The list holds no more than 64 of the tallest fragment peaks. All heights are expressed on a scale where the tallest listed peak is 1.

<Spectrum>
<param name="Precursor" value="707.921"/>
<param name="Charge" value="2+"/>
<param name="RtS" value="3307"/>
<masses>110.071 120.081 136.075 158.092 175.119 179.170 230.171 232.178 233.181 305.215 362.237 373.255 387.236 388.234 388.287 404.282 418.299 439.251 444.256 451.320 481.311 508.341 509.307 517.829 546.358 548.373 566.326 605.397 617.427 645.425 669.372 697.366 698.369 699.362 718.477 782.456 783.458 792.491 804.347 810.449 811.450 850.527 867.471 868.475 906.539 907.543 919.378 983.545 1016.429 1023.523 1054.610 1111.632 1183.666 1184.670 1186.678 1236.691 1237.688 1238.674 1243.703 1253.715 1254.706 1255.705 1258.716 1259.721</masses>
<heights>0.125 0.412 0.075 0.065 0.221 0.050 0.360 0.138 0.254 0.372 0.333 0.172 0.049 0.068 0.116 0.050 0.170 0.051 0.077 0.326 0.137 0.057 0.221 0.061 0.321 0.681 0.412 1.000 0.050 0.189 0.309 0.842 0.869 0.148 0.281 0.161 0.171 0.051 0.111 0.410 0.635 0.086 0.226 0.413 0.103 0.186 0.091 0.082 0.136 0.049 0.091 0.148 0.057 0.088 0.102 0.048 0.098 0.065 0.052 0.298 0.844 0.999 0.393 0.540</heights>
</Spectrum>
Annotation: 451.320: y1, 548.373: y2, 605.397: y3, 718.477: y4, 906.539: y6, 362.237: b1, 509.307: b2, 566.326: b3, 697.366: b4, 810.449: b5, 867.471: b6, 481.311: a2, 669.372: a4, 782.456: a5, 120.081: immonium F, 305.215: intact tag
Ranking:
1. (tmtpro)-GFGMIGPK(tmtpro) (secure, 99%)
PTMs: a TMTpro tag on the N-terminus and a TMTpro tag on K8 | Chemical formula: C53[13C]14H109N11[15N]4O15S | Bond coverage: 7 of 7 | Stretches of unproven order: none

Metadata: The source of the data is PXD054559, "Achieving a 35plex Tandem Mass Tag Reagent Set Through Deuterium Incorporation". The analysed material came from Homo sapiens. Sample details: material: cells. Digested with trypsin. Dissociation method: HCD.